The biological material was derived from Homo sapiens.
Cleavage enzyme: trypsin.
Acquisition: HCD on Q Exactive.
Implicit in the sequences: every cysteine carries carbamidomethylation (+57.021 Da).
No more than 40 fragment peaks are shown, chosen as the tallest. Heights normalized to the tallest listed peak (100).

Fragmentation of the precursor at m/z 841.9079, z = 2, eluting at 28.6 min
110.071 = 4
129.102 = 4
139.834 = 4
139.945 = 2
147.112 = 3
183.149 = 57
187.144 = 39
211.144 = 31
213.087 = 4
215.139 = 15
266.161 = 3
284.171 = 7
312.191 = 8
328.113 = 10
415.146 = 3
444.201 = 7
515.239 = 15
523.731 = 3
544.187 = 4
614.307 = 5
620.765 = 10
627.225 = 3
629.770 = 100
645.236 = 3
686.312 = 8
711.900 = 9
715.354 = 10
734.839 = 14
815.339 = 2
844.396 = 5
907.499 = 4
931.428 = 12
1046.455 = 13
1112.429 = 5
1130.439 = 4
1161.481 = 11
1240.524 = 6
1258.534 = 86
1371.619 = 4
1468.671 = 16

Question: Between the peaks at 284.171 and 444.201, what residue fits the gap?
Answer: Gap: 160.030 | Match: cysteine (C) with carbamidomethylation | Residue mass: 160.031

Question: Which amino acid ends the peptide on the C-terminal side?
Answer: Lysine, written K.

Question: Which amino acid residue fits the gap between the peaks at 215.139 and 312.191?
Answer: A gap of 97.052 fits proline (P), residue mass 97.053.

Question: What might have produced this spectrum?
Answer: TIPLPDDSETVACHK (0.99)

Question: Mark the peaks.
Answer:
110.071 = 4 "Imm-H"
129.102 = 4 "y1-H2O+"
139.834 = 4 "?"
139.945 = 2 "?"
147.112 = 3 "y1+"
183.149 = 57 "int(IP-CO)"
187.144 = 39 "a2+"
211.144 = 31 "int(IP)"
213.087 = 4 "int(PD)"
215.139 = 15 "b2+"
266.161 = 3 "y2-H2O+"
284.171 = 7 "y2+"
312.191 = 8 "b3+"
328.113 = 10 "int(PDD)"
415.146 = 3 "int(PDDS)"
444.201 = 7 "y3+"
515.239 = 15 "y4+"
523.731 = 3 "y9++"
544.187 = 4 "int(PDDSE)"
614.307 = 5 "y5+"
620.765 = 10 "y11-H2O++"
627.225 = 3 "?"
629.770 = 100 "y11++"
645.236 = 3 "int(PDDSET)"
686.312 = 8 "y12++"
711.900 = 9 "?"
715.354 = 10 "y6+"
734.839 = 14 "y13++"
815.339 = 2 "?"
844.396 = 5 "y7+"
907.499 = 4 "?"
931.428 = 12 "y8+"
1046.455 = 13 "y9+"
1112.429 = 5 "?"
1130.439 = 4 "?"
1161.481 = 11 "y10+"
1240.524 = 6 "y11-H2O+"
1258.534 = 86 "y11+"
1371.619 = 4 "y12+"
1468.671 = 16 "y13+"

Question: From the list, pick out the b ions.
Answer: b2 and b3.